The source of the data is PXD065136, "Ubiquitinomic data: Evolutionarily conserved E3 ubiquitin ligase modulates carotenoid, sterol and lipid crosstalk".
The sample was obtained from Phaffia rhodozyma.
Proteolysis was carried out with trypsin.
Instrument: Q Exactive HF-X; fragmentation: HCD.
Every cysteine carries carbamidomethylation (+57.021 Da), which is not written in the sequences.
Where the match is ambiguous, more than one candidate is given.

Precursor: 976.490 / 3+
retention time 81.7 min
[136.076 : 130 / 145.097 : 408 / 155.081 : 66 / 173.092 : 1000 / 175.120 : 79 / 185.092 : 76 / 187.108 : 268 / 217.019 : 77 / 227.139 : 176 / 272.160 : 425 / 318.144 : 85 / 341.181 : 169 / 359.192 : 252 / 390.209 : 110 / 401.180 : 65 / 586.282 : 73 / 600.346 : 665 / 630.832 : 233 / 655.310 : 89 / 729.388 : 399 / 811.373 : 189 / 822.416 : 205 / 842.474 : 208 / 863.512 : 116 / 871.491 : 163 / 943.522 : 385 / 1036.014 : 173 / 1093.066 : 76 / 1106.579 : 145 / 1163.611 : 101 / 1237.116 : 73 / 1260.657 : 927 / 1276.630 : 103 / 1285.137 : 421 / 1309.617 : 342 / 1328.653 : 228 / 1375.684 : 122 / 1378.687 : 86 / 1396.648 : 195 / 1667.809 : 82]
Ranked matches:
* TAVSPSSNLPHGQLYDPGYTIEPISQR [secure, 99%]
Mods: none | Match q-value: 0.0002 | Organism: Phaffia rhodozyma | Precursor neutral mass: 2926.448 Da | Stretches of unproven order: T1-A2, P5-L9, P10-Q13, L14-Y15, P23-I24, S25-Q26
Annotation: 136.08 Imm-Y | 145.10 a2 | 155.08 b2-H2O | 173.09 b2 | 175.12 y1 | 185.09 SP internal | 187.11 VS internal | 272.16 b3 | 318.14 PGY internal | 341.18 b4-H2O | 359.19 b4 | 390.21 y3 | 600.35 y5 | 630.83 y11 2+ | 729.39 y6 | 842.47 y7 | 943.52 y8 | 1036.01 y18 2+ | 1106.58 y9 | 1163.61 y10 | 1260.66 y11 | 1276.63 b13 | 1285.14 y23 2+ | 1328.65 y24 2+ | 1375.68 y12 | 1667.81 b16